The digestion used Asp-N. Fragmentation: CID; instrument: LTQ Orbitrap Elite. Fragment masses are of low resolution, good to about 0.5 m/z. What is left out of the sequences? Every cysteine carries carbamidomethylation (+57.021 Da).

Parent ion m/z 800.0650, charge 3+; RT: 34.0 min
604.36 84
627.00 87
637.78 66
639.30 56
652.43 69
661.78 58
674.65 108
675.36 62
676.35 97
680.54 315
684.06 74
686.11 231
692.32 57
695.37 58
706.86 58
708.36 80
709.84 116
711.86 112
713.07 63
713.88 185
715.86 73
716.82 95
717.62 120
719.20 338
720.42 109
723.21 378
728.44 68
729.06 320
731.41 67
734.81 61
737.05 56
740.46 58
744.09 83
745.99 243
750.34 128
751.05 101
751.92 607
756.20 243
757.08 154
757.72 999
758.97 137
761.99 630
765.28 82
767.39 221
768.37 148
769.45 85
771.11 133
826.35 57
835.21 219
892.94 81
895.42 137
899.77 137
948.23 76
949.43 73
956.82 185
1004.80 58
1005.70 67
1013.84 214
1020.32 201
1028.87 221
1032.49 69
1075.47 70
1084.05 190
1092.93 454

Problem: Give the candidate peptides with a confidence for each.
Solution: DVGTNNETHRKNHQYMGLRK (0.99)

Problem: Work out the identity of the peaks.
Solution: 604.36 -> y_5; 627.00 -> b_11++; 684.06 -> b_12++; 715.86 -> y_11++; 729.06 -> y_18+++; 761.99 -> y_19+++; 767.39 -> y_6; 835.21 -> y_13++; 895.42 -> y_7; 899.77 -> y_14++; 956.82 -> y_15++; 1013.84 -> y_16++; 1032.49 -> y_8; 1092.93 -> y_18++

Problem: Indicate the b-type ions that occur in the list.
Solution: b11 and b12.

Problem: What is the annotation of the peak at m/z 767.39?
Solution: At m/z 767.39 the ion is y_6, which denotes the last 6 residues (YMGLRK), charge 1+.